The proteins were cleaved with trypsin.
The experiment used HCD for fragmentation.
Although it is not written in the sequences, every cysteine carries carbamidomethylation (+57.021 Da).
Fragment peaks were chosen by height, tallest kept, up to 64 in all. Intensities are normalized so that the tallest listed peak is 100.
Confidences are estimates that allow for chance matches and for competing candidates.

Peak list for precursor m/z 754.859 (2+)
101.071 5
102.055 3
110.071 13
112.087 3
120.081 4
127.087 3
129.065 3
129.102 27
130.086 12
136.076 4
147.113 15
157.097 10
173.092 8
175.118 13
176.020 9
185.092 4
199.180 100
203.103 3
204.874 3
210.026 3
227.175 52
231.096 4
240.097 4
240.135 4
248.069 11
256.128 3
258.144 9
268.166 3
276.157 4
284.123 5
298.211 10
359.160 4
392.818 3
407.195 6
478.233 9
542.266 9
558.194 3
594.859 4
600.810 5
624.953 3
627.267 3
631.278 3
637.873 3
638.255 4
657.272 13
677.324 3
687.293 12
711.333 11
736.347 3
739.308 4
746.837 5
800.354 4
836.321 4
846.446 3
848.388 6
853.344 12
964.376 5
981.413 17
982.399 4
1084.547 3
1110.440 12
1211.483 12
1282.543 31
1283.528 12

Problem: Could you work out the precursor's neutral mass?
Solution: By the relation M = (m/z − 1.00728) × 2, M is 1507.703 Da.

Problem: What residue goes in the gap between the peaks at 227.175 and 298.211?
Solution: The interval measures 71.036 and matches alanine (A), residue mass 71.037.

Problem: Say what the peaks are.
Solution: 147.113 [y1] | 276.157 [y2] | 407.195 [y3] | 478.233 [y4] | 638.255 [y5] | 739.308 [y6] | 853.344 [y7] | 981.413 [y8] | 1110.440 [y9] | 1211.483 [y10] | 1282.543 [y11] | 227.175 [b2] | 298.211 [b3] | 129.102 [y1-H2O] | 130.086 [y1-NH3] | 258.144 [y2-H2O] | 836.321 [y7-NH3] | 964.376 [y8-NH3] | 199.180 [a2] | 173.092 [int AT] | 203.103 [int TE-CO] | 231.096 [int TE] | 101.071 [imm. Q] | 102.055 [imm. E]

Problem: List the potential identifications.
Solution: IIATEQNTCAMEK, probability 0.99

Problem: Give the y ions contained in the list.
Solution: y1, y2, y3, y4, y5, y6, y7, y8, y9, y10 and y11.